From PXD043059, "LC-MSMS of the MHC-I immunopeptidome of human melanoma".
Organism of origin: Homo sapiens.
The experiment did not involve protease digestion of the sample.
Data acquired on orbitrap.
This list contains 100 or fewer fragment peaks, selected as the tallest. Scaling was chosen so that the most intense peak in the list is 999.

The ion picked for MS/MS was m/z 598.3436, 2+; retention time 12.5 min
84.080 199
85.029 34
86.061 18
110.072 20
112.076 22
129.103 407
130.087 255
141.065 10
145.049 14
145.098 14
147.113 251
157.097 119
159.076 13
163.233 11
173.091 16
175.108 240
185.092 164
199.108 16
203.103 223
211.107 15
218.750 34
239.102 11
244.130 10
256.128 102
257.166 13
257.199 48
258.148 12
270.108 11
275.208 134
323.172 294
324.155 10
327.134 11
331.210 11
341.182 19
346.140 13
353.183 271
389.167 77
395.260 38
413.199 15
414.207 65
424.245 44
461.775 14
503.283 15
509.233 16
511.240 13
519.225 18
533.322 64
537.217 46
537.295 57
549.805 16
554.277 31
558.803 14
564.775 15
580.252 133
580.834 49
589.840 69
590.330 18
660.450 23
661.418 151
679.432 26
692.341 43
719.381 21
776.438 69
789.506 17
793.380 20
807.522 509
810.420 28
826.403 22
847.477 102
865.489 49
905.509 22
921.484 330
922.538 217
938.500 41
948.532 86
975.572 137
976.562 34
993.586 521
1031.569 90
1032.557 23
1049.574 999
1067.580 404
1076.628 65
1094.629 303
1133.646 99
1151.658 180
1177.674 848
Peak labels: 84.080 imm(K-NH3), 129.103 y1-H2O, 130.087 y1-NH3, 145.098 internal TA-CO, 147.113 y1, 173.091 internal TA, 175.108 a2, 185.092 b2-H2O, 203.103 b2, 256.128 b3-H2O, 257.199 y2-H2O, 275.208 y2, 389.167 b4, 395.260 y6-H2O 2+, 461.775 y7 2+, 533.322 internal FRTK, 589.840 parent-NH3 2+, 660.450 y5, 692.341 b6, 789.506 y6-H2O, 793.380 b7, 807.522 y6, 905.509 y7-NH3, 921.484 b8, 922.538 y7, 975.572 y8-H2O, 976.562 y8-NH3, 993.586 y8, 1031.569 b9-H2O, 1032.557 b9-NH3, 1049.574 b9, 1076.628 y9-H2O, 1094.629 y9
Proposed peptide: TTADFRTKKK
How sure: very strong
Modifications: none; Formula: C52H90N16O16; Monoisotopic mass: 1194.6721 Da; Precursor mass error: +0.5 ppm; Backbone bonds with an ion: 9 of 9; Protein match: A-kinase anchor protein 8-like (AKAP8L, Q9ULX6); Residues: 267-276; Taxon: Homo sapiens